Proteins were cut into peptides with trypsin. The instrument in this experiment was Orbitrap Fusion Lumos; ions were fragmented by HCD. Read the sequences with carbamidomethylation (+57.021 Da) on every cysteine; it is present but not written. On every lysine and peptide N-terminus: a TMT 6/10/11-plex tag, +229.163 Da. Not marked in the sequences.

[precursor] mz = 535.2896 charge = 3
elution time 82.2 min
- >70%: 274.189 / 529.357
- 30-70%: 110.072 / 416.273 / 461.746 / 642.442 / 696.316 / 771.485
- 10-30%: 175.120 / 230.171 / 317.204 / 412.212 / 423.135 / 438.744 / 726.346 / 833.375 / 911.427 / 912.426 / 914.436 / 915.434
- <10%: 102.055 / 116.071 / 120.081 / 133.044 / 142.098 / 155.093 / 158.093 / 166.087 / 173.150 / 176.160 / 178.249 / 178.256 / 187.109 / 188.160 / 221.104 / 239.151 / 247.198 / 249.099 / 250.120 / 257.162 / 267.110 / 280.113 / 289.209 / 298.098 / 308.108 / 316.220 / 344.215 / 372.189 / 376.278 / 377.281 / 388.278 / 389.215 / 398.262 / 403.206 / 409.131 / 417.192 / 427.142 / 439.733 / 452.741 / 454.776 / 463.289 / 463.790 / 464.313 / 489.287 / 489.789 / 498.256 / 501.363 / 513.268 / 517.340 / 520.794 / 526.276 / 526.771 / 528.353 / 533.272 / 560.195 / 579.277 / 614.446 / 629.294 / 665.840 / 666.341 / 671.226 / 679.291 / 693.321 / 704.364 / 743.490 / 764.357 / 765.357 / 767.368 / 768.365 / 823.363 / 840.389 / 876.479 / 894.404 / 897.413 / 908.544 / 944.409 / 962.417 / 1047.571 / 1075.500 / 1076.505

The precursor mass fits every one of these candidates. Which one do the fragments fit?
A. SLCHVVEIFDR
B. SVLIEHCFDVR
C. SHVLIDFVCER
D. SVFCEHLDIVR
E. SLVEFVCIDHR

Chosen: B (SVLIEHCFDVR). For the b and y ions, the match counts are 2 for A, 16 for B, 3 for C, 5 for D and 4 for E.

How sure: very strong
Peak identities: 102.055 E immonium; 110.072 H immonium; 120.081 F immonium; 133.044 C(cam) immonium; 158.093 y1-NH3; 175.120 y1; 230.171 intact tag; 249.099 internal EH-H2O; 257.162 y2-NH3; 267.110 internal EH; 274.189 y2; 280.113 internal CF-CO; 289.209 a1; 298.098 internal HC; 308.108 internal CF; 317.204 b1; 372.189 y3-NH3; 388.278 a2; 389.215 y3; 398.262 b2-H2O; 409.131 internal EHC-H2O; 416.273 b2; 417.192 y6^2; 423.135 internal CFD; 427.142 internal EHC; 454.776 b6^2; 501.363 a3; 529.357 b3; 560.195 internal HCFD; 614.446 a4; 642.442 b4; 665.840 b9^2; 679.291 y5-NH3; 696.316 y5; 743.490 a5; 771.485 b5; 833.375 y6; 908.544 b6; 944.409 y7-H2O; 962.417 y7; 1075.500 y8; 1076.505 y8 isotope